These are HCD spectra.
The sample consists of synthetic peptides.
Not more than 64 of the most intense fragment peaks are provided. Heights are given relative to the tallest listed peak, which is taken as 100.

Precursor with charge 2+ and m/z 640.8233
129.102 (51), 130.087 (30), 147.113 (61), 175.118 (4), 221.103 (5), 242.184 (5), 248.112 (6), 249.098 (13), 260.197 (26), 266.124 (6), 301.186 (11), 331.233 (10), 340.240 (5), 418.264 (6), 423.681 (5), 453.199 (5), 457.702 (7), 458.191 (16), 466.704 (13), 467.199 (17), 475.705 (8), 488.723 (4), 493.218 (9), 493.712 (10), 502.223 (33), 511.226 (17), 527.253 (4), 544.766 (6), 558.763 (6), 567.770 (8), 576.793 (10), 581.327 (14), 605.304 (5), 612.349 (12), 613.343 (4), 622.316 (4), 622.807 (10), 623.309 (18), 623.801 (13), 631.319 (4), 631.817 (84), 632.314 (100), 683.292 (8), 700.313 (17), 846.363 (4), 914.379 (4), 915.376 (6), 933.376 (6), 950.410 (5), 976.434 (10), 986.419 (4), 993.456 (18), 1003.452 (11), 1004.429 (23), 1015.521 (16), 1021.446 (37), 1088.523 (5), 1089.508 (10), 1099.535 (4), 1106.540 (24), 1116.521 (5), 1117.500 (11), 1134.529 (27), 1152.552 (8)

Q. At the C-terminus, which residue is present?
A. Lysine (K)

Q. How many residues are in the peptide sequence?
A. It has 10 residues.

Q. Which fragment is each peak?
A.
y(1)-H2O	129.102
y(1)-NH3	130.087
y(1)	147.113
y(2)-H2O	242.184
b(2)-H2O	248.112
b(2)-NH3	249.098
y(2)	260.197
b(2)	266.124
y(3)	331.233
y(4)	418.264
b(6)-NH3^2	423.681
b(7)-H2O^2	466.704
b(7)-NH3^2	467.199
b(7)^2	475.705
b(8)-H2O^2	502.223
b(8)^2	511.226
b(9)-H2O^2	558.763
b(9)^2	567.770
y(9)^2	576.793
y(5)	581.327
p-H2O^2	631.817
p-NH3^2	632.314
b(5)-NH3	683.292
b(5)	700.313
b(7)-NH3	933.376
b(7)	950.410
a(8)	993.456
b(8)-NH3	1004.429
y(8)	1015.521
b(8)	1021.446
a(9)	1106.540
b(9)-H2O	1116.521
b(9)-NH3	1117.500
b(9)	1134.529

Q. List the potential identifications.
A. QHYRDYSALK
Confidence in the match: very high

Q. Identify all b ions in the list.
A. b2, b5, b7, b8 and b9.

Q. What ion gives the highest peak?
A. The signal at m/z 632.314 corresponds to p-NH3^2, namely the whole peptide after loss of ammonia.